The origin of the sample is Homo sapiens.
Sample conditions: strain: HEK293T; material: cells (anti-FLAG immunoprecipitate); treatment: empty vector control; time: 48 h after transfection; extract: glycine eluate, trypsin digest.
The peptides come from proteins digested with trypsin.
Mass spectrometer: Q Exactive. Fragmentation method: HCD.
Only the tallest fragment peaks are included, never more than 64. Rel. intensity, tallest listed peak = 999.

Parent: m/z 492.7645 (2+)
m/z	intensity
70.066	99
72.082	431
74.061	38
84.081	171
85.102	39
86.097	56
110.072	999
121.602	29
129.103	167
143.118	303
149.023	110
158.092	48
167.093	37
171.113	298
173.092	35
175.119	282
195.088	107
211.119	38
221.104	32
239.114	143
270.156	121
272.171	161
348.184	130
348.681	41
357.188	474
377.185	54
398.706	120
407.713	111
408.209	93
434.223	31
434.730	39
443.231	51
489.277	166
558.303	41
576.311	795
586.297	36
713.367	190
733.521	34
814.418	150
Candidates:
- VATHSSNIR (0.99)
Modifications: none; Molecular formula: C40H69N15O14; Mass error: -0.4 ppm; Intensity explained: 79%; Taxon: Homo sapiens; Measured neutral mass: 983.514 Da; Order not fixed by the main ion series: S6-I8
Peak identities: y(1) 175.119; y(4) 489.277; y(5) 576.311; y(6) 713.367; y(6) 2+ 357.188; y(7) 814.418; y(7) 2+ 407.713; y(8) 2+ 443.231; b(2) 171.113; y(1)-NH3 158.092; y(5)-H2O 558.303; y(6)-H2O 2+ 348.184; y(7)-H2O 2+ 398.706; y(8)-H2O 2+ 434.223; a(2) 143.118; AT internal 173.092; TH-CO internal 211.119; TH-H2O internal 221.104; TH internal 239.114; immonium V 72.082; immonium T 74.061; immonium L/I 86.097; immonium H 110.072